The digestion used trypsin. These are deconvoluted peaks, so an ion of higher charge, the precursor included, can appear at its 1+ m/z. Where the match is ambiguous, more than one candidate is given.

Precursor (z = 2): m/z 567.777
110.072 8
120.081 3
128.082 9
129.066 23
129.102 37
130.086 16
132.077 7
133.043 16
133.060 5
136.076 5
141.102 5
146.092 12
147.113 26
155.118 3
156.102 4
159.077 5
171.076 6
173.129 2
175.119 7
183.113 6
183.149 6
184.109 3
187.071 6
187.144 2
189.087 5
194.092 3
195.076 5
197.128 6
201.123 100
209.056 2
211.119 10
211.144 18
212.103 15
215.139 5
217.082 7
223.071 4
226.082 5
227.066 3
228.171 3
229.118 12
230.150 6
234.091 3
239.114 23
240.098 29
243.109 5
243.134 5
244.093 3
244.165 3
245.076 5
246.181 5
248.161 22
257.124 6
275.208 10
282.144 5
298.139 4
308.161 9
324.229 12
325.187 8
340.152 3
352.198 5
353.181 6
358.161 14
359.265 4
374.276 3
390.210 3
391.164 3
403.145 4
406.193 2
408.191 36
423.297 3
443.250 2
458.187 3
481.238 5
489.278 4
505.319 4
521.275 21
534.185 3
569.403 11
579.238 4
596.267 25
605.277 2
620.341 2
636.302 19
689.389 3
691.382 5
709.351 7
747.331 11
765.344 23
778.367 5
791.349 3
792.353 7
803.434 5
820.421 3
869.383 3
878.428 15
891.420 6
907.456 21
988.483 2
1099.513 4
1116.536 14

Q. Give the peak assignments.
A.
  147.113 y1
  248.161 y2
  408.191 y3
  521.275 y4
  636.302 y5
  765.344 y6
  878.428 y7
  257.124 b2
  129.102 y1-H2O
  130.086 y1-NH3
  230.150 y2-H2O
  391.164 y3-NH3
  747.331 y6-H2O
  988.483 y8-H2O
  239.114 b2-H2O
  240.098 b2-NH3
  352.198 b3-H2O
  353.181 b3-NH3
  481.238 b4-H2O
  596.267 b5-H2O
  709.351 b6-H2O
  869.383 b7-H2O
  340.152 int IED-H2O
  358.161 int IED
  133.043 imm. C(cam)

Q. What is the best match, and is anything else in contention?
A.
  QQIEDIC(cam)TK	99%